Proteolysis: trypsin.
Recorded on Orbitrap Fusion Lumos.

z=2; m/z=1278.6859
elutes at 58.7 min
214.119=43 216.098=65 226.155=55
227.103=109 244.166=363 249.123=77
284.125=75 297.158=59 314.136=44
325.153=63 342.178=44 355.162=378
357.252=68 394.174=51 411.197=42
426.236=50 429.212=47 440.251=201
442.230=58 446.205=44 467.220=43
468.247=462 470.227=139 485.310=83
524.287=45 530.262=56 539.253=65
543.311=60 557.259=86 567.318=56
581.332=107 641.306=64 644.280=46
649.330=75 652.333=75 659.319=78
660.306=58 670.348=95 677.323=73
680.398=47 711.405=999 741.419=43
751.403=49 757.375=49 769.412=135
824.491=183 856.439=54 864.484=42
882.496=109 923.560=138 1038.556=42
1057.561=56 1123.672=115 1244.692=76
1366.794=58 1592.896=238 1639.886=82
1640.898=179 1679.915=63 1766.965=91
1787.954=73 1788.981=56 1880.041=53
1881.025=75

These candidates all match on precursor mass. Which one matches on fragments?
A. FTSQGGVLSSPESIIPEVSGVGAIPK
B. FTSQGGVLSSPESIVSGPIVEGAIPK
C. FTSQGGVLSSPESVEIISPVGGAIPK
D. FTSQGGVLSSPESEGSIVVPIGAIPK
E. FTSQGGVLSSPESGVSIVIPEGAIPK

Chosen: E (FTSQGGVLSSPESGVSIVIPEGAIPK).

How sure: very strong
Explained peaks: {"214.119": "internal-GGV", "216.098": "internal-SQ", "226.155": "y(2)-18", "227.103": "internal-PE", "244.166": "y(2)", "249.123": "b(2)", "284.125": "internal-PEG", "314.136": "internal-SPE", "342.178": "internal-QGGV", "355.162": "internal-PEGA", "357.252": "y(3)", "446.205": "b(4)-18", "468.247": "internal-PEGAI", "470.227": "internal-PESGV", "485.310": "y(5)", "557.259": "internal-PESGVS", "649.330": "a(7)", "659.319": "b(7)-18", "660.306": "b(7)-17", "677.323": "b(7)", "711.405": "y(7)", "824.491": "y(8)", "923.560": "y(9)", "1038.556": "y(22)-17^2", "1123.672": "y(11)", "1366.794": "y(14)", "1592.896": "y(16)", "1679.915": "y(17)", "1766.965": "y(18)", "1880.041": "y(19)"}